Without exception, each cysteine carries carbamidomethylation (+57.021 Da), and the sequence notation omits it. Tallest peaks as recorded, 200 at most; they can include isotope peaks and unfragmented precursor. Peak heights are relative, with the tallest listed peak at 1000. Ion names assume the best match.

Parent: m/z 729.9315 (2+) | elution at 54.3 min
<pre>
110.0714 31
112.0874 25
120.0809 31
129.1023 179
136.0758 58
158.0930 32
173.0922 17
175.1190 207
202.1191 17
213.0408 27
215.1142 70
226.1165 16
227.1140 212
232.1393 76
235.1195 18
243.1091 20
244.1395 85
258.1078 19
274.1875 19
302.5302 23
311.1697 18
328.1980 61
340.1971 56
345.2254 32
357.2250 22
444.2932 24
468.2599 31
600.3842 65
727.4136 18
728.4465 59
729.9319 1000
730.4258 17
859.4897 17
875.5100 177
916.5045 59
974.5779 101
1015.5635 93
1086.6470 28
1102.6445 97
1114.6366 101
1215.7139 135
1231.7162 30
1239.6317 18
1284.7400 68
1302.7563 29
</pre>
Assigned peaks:
m/z 175.1190: y1 +R
m/z 232.1393: y2 +G
m/z 345.2254: y3 +I
m/z 444.2932: y4 +V
m/z 600.3842: y6 +GV
m/z 875.5100: y8 +FQ
m/z 974.5779: y9 +V
m/z 1102.6445: y10 +Q
m/z 1215.7139: y11 +I
m/z 244.1395: b2 +SR
m/z 357.2250: b3 +I
m/z 859.4897: b7
m/z 916.5045: b8 +G
m/z 1015.5635: b9 +V
m/z 1114.6366: b10 +V
m/z 1284.7400: b12 +IG
m/z 158.0930: y1-NH3
m/z 215.1142: y2-NH3
m/z 328.1980: y3-NH3
m/z 227.1140: b2-NH3
m/z 340.1971: b3-NH3
m/z 468.2599: b4-NH3
m/z 1086.6470: a10
m/z 729.9319: parent++
m/z 112.0874: imm. R-NH3
m/z 120.0809: imm. F
Top hit: SRIQVFQGVVIGR - very high
Mods: none
Formula: C65H111N21O17
Monoisotopic mass: 1457.8467 Da
Matched intensity: 82%
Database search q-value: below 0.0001
Order taken from the database: S1-R2, F6-Q7

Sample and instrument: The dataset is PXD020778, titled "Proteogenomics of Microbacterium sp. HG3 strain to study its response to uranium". The sample was prepared from Microbacterium sp. Sample details: strain: HG3. Enzyme used for proteolysis: trypsin. Instrument: Q Exactive HF.